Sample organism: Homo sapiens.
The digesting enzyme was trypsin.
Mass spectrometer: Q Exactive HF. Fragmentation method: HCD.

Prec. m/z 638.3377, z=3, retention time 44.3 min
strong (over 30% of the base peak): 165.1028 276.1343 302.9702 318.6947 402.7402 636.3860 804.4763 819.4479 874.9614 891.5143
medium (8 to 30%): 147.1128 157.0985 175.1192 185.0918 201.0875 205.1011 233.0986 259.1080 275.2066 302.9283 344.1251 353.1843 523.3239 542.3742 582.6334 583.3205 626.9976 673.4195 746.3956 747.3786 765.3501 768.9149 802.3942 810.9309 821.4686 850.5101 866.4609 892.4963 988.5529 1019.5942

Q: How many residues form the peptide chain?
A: A total of 16 residues.

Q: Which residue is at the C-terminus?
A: K, that is, lysine.

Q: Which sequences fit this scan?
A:
* FQTMEEKKAFMGPLKK [confident, 99%]

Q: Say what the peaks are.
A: 147.11 -> y1; 259.11 -> b2-NH3; 275.21 -> y2; 276.13 -> b2; 542.37 -> y5; 673.42 -> y6; 768.91 -> y13++; 810.93 -> y14-NH3++; 819.45 -> y14++; 874.96 -> b15-H2O++; 891.51 -> y8; 1019.59 -> y9